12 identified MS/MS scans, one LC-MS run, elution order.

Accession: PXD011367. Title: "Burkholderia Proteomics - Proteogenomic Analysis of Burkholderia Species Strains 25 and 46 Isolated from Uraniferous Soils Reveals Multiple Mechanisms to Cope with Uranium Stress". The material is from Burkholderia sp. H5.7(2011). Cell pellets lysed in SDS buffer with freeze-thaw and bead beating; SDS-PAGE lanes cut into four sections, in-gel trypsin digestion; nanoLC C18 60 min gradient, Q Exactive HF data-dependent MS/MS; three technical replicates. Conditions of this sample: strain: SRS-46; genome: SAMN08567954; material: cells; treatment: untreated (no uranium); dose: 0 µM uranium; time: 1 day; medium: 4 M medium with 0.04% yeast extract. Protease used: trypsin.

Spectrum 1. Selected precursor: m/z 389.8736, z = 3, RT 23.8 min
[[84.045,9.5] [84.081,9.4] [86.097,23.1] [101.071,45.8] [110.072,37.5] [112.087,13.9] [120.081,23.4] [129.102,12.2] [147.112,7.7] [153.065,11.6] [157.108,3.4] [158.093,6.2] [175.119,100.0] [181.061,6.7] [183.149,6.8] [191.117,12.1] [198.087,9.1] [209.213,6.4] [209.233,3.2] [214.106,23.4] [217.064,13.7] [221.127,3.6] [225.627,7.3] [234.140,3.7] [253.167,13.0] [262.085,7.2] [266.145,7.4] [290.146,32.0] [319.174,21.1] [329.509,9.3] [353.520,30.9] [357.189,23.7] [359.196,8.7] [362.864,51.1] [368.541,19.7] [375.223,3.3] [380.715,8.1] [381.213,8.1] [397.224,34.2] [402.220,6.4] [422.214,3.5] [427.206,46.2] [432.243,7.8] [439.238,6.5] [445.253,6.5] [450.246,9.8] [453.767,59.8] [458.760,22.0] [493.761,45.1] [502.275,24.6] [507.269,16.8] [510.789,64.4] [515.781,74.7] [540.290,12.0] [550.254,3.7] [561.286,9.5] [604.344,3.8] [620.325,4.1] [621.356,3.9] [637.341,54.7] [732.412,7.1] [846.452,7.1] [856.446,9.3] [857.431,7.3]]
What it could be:
1. M[Oxidation]NLRPLHDR [near certain]
Fragment annotation:
86.097  L/I immonium
110.072  H immonium
112.087  R-NH3 immonium
157.108  y1-H2O
158.093  y1-NH3
175.119  y1
198.087  b2-CH4SO
214.106  y3++
262.085  b2
290.146  y2
319.174  y5++
368.541  precursor-CH4SO+++
397.224  y6++
427.206  y3
445.253  y7-NH3++
453.767  y7++
502.275  y8-NH3++
510.789  y8++
540.290  y4
637.341  y5

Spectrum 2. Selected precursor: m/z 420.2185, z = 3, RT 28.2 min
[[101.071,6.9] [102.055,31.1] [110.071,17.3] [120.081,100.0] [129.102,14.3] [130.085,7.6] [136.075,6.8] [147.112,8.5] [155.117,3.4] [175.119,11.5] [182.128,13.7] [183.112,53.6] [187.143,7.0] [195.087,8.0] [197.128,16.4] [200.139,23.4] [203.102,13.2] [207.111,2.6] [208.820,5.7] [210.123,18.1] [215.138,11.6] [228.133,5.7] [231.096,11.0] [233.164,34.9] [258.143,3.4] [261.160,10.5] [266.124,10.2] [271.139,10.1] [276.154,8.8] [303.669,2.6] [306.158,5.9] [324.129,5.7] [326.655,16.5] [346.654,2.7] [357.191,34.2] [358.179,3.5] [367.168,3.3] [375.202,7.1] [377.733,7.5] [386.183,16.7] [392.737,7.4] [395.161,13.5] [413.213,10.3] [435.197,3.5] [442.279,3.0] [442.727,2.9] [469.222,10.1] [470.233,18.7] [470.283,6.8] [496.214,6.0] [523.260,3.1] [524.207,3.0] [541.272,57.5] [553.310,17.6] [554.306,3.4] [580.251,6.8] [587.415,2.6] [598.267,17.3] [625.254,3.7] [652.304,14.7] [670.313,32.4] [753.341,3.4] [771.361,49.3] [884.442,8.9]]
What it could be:
1. NIFMQHLAER [very likely]
Fragment annotation:
101.071  Q immonium
102.055  E immonium
110.071  H immonium
120.081  F immonium
175.119  y1
200.139  a2
210.123  b2-H2O
228.133  b2
357.191  b3-H2O
358.179  b3-NH3
375.202  b3
386.183  b6++
442.727  b7++
753.341  b6-H2O
771.361  b6
884.442  b7

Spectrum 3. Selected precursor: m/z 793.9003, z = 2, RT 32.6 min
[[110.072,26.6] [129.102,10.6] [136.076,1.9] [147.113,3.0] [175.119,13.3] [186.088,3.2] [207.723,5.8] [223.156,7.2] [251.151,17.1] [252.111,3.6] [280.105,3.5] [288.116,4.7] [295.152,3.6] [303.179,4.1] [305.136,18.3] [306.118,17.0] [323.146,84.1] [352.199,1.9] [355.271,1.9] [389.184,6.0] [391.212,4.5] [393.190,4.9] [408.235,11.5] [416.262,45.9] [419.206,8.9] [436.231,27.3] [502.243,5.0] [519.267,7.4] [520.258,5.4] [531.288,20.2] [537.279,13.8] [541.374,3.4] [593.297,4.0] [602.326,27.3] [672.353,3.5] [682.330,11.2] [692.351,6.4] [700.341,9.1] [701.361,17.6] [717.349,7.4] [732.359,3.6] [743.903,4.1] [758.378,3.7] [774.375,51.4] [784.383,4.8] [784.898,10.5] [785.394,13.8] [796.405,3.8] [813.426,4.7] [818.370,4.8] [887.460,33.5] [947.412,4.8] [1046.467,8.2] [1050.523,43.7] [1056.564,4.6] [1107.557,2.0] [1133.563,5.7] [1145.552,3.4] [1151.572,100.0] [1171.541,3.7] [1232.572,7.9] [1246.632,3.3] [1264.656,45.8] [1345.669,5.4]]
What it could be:
1. ANHLTYIGDADIGAR [near certain]
Fragment annotation:
110.072  H immonium
136.076  Y immonium
175.119  y1
186.088  b2
223.156  int. HL-CO
251.151  int. HL
252.111  int. NH
295.152  a3
303.179  y3
305.136  b3-H2O
306.118  b3-NH3
323.146  b3
352.199  int. HLT
408.235  a4
416.262  y4
419.206  b4-NH3
436.231  b4
519.267  b5-H2O
520.258  b5-NH3
531.288  y5
537.279  b5
602.326  y6
682.330  b6-H2O
692.351  y13-H2O++
700.341  b6
701.361  y13++
717.349  y7
758.378  y14++
774.375  y8
784.898  precursor-H2O++
785.394  precursor-NH3++
796.405  b7-NH3
813.426  b7
887.460  y9
1050.523  y10
1133.563  y11-H2O
1151.572  y11
1171.541  b11
1264.656  y12

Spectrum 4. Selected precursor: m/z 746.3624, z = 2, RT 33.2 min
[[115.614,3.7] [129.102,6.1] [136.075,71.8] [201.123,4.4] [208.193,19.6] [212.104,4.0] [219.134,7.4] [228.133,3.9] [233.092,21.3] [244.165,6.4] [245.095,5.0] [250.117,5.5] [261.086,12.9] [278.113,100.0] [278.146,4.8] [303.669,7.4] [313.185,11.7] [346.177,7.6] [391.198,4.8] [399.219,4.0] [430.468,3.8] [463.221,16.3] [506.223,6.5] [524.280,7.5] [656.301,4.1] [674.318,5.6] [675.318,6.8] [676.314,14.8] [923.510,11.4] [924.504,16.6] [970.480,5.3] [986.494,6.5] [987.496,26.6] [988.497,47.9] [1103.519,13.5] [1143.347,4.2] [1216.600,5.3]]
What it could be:
1. YNLDPSKPNPM[Oxidation]TV [near certain]
Fragment annotation:
136.075  Y immonium
201.123  y2-H2O
212.104  int. PN
219.134  y2
228.133  int. NL
245.095  int. PM[Oxidation]
250.117  a2
261.086  b2-NH3
278.113  b2
313.185  int. PSK
391.198  b3
463.221  y4
506.223  b4
524.280  int. PSKPN
656.301  y6-H2O
674.318  y6
986.494  y9

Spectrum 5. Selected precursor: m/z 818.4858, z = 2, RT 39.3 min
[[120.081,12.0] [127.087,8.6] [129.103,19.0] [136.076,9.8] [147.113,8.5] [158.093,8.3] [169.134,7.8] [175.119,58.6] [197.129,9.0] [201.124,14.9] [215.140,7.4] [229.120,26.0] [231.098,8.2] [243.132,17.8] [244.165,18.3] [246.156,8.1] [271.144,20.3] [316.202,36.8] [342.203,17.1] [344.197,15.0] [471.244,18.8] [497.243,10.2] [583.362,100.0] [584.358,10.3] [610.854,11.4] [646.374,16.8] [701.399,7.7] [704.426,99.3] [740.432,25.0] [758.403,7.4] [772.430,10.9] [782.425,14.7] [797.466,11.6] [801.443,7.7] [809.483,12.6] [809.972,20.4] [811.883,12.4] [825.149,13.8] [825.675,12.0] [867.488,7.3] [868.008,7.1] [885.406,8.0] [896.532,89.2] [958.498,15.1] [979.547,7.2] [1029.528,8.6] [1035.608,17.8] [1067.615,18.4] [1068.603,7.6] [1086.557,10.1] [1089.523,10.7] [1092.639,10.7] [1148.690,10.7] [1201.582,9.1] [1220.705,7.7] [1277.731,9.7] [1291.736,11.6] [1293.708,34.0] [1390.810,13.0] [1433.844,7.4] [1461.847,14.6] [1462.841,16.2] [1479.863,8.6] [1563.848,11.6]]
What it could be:
1. VELEIRPAALQAVAR [near certain]
Fragment annotation:
158.093  y1-NH3
175.119  y1
201.124  a2
215.140  int. EL-CO
229.120  b2
243.132  int. EL
246.156  y2
342.203  b3
471.244  b4
583.362  y11++
610.854  b11++
646.374  b12++
704.426  y13++
740.432  b6
809.483  precursor-H2O++
809.972  precursor-NH3++
896.532  y9
1035.608  y10-NH3
1092.639  b10
1148.690  y11-NH3
1220.705  b11
1277.731  y12-NH3
1291.736  b12
1390.810  b13
1433.844  a14
1461.847  b14
1462.841  b14 iso1

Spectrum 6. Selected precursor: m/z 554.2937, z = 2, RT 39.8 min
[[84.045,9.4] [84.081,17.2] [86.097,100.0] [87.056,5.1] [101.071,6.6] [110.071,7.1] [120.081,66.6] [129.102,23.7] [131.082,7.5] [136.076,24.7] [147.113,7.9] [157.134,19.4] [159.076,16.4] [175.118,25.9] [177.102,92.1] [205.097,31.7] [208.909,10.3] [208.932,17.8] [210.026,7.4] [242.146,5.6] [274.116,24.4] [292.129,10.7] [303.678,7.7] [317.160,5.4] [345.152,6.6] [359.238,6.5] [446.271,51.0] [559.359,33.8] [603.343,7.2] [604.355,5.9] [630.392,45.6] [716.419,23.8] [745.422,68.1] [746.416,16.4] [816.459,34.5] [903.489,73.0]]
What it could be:
1. GFSADAISALR [near certain]
Fragment annotation:
86.097  L/I immonium
120.081  F immonium
131.082  int. SA-CO
159.076  int. SA
175.118  y1
177.102  a2
205.097  b2
274.116  b3-H2O
292.129  b3
345.152  b4-H2O
359.238  y3
446.271  y4
559.359  y5
630.392  y6
745.422  y7
816.459  y8
903.489  y9

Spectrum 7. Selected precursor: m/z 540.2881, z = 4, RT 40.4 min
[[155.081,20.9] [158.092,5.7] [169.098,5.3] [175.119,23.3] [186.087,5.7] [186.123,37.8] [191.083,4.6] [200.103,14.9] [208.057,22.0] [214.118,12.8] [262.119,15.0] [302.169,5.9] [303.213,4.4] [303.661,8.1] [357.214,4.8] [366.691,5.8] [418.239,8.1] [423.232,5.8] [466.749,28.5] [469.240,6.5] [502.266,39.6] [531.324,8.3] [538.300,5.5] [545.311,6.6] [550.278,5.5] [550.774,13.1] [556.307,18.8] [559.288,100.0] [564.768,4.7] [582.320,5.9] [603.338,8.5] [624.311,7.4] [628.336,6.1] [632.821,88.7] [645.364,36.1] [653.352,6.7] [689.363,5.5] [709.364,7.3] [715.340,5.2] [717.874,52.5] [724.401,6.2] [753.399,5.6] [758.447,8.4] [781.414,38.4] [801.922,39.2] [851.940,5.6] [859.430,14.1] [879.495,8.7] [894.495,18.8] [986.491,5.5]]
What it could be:
1. GAALQDPAGLFNASLEGNTRR [very likely]
Fragment annotation:
158.092  y1-NH3
169.098  int. PA
175.119  y1
186.087  int. NA
200.103  b3
262.119  int. FN
302.169  y5++
366.691  y6++
423.232  y7++
466.749  y8++
502.266  y9++
550.278  y10-H2O++
550.774  y10-NH3++
559.288  y10++
603.338  y5
624.311  y11-NH3++
632.821  y11++
689.363  y12++
709.364  y13-NH3++
715.340  y6-NH3
717.874  y13++
753.399  y14++
801.922  y15++
859.430  y16++
986.491  y9-NH3

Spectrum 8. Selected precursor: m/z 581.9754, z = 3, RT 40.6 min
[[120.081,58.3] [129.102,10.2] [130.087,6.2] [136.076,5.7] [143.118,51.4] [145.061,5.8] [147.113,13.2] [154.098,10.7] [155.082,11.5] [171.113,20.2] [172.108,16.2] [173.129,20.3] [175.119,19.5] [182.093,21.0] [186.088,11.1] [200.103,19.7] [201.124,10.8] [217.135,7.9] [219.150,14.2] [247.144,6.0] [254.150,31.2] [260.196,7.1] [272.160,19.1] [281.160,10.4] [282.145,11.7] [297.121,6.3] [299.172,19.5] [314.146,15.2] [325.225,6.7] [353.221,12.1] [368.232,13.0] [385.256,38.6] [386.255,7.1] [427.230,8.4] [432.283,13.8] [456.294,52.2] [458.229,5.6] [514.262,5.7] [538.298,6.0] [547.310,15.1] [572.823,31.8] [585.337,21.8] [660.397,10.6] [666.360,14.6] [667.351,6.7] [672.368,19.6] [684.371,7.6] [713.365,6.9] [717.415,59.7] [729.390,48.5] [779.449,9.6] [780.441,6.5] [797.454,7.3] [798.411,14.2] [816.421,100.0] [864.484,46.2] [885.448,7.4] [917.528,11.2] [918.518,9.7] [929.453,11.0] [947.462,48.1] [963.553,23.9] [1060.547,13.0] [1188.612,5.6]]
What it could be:
1. GLTVGQQLMSGSEAPIR [near certain]
Fragment annotation:
143.118  a2
145.061  int. SG
171.113  b2
173.129  int. TV-CO
175.119  y1
186.088  int. GQ
201.124  int. TV
254.150  b3-H2O
272.160  b3
314.146  int. GQQ
353.221  b4-H2O
368.232  y3-NH3
385.256  y3
427.230  int. GQQL
456.294  y4
538.298  b6-H2O
585.337  y5
666.360  b7-H2O
672.368  y6
684.371  b7
729.390  y7
779.449  b8-H2O
797.454  b8
798.411  y8-H2O
816.421  y8
929.453  y9-H2O
947.462  y9
1060.547  y10
1188.612  y11
Likely co-fragmented peptide: QAVFGIDTALK, charge 2, m/z 581.83; its peaks: y1 147.113, b2 200.103, y2 260.196, b3 299.172, y4 432.283, y5 547.310, y6 660.397, y7 717.415, y8 864.484, y9 963.553

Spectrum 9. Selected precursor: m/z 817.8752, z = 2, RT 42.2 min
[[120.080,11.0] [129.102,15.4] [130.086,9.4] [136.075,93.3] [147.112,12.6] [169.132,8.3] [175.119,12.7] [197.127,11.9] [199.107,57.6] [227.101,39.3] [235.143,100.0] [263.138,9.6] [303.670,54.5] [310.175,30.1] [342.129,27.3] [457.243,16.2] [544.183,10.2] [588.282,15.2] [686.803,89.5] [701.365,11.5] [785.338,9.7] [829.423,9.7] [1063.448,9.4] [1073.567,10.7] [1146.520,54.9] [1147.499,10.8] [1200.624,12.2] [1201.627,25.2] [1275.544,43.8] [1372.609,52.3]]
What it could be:
1. YVPEDSDQLMFYK [near certain]
Fragment annotation:
120.080  F immonium
129.102  y1-H2O
130.086  y1-NH3
136.075  Y immonium
147.112  y1
169.132  int. VP-CO
197.127  int. VP
199.107  int. PE-CO
227.101  int. PE
235.143  a2
263.138  b2
310.175  y2
342.129  int. PED
457.243  y3
544.183  int. PEDSD
588.282  y4
686.803  y11++
701.365  y5
829.423  y6
1146.520  y9
1275.544  y10
1372.609  y11

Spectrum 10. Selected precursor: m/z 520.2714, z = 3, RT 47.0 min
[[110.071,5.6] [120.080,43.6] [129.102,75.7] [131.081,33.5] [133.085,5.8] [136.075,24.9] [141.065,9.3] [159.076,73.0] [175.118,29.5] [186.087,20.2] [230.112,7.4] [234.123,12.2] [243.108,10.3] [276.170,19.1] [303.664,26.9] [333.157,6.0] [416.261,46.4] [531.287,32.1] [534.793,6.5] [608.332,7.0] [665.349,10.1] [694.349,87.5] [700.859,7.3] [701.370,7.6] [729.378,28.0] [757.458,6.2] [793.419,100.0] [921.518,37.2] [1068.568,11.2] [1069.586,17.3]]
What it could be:
1. TGANFFKVYDQLR [near certain]
Fragment annotation:
120.080  F immonium
131.081  a2
136.075  Y immonium
141.065  b2-H2O
159.076  b2
175.118  y1
186.087  int. AN
230.112  b3
243.108  int. GAN
276.170  int. FK
333.157  int. ANF
416.261  y3
531.287  y4
534.793  y8++
608.332  y9++
665.349  y10++
694.349  y5
729.378  y12++
793.419  y6
921.518  y7

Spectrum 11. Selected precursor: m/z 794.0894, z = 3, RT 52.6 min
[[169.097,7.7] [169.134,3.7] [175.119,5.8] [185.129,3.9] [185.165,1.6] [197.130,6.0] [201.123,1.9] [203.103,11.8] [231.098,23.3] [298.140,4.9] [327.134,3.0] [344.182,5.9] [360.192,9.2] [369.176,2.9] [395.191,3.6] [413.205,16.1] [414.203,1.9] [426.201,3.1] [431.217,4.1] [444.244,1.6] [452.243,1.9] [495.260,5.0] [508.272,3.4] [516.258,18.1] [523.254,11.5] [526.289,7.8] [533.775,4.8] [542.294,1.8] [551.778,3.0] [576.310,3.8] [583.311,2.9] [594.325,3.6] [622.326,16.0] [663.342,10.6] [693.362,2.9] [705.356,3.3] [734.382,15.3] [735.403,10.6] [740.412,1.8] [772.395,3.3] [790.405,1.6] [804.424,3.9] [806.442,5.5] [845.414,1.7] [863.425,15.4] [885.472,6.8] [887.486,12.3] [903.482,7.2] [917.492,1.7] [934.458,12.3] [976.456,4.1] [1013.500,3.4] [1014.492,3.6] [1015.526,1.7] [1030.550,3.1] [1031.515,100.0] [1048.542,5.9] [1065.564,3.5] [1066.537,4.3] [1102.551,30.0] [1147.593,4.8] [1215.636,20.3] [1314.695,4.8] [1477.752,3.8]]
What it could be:
1. TELSIPVYYVIAPAEASSNLSR [near certain]
Fragment annotation:
169.097  int. AP
169.134  int. PV-CO
175.119  y1
185.129  int. IA
197.130  int. PV
201.123  int. LS
203.103  a2
231.098  b2
298.140  int. PAE
327.134  int. YY
344.182  b3
360.192  int. PVY
369.176  int. APAE
413.205  b4-H2O
426.201  int. VYY
431.217  b4
516.258  y10++
523.254  int. PVYY
526.289  b5-H2O
551.778  y11++
576.310  y5
622.326  int. PVYYV
663.342  y6
734.382  y7
740.412  b7
845.414  y8-H2O
863.425  y8
885.472  b8-H2O
903.482  b8
934.458  y9
1013.500  y10-H2O
1014.492  y10-NH3
1031.515  y10
1048.542  b9-H2O
1066.537  b9
1102.551  y11
1147.593  b10-H2O
1215.636  y12
1314.695  y13
1477.752  y14

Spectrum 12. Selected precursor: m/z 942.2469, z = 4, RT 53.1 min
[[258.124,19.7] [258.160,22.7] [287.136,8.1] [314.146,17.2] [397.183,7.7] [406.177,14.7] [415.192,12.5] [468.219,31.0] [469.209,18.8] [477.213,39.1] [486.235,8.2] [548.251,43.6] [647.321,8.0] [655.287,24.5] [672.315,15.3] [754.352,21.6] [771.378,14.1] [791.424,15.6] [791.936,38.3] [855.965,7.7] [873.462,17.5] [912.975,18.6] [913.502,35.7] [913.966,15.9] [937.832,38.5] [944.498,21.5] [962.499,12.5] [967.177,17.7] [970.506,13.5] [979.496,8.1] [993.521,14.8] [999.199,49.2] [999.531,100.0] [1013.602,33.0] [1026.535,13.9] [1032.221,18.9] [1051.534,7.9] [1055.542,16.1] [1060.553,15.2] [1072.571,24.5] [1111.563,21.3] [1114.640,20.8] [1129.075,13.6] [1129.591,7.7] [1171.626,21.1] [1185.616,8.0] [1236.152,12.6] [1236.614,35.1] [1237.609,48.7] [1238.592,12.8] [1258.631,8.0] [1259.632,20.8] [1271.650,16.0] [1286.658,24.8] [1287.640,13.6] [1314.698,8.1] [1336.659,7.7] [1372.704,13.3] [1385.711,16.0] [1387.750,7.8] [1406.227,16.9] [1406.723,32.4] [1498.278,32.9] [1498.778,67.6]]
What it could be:
1. AGANTAWVPSPTAATLHALHYHLVDVQAVQQELEK [near certain]
Fragment annotation:
287.136  int. ANT
314.146  b4
397.183  b5-H2O
415.192  b5
468.219  b6-H2O
469.209  b6-NH3
486.235  b6
655.287  b7-NH3
672.315  b7
754.352  b8-NH3
771.378  b8
873.462  y7
937.832  y25+++
944.498  y8
999.199  y27+++
999.531  y27+++ iso1
1032.221  y28+++
1051.534  y18-H2O++
1055.542  y9-NH3
1060.553  y18++
1072.571  y9
1129.075  y19++
1171.626  y10
1185.616  y20++
1236.152  y21++
1271.650  y22++
1286.658  y11
1385.711  y12
1406.227  y25++
1406.723  y25++ iso1
1498.278  y27++
1498.778  y27++ iso1
Likely co-fragmented peptide: RVDLNTLTPEEVASWTPGQTLLLSGK, charge 3, m/z 942.51; its peaks: b8 913.502, y10 1013.602, y11 1114.640, y13 1387.750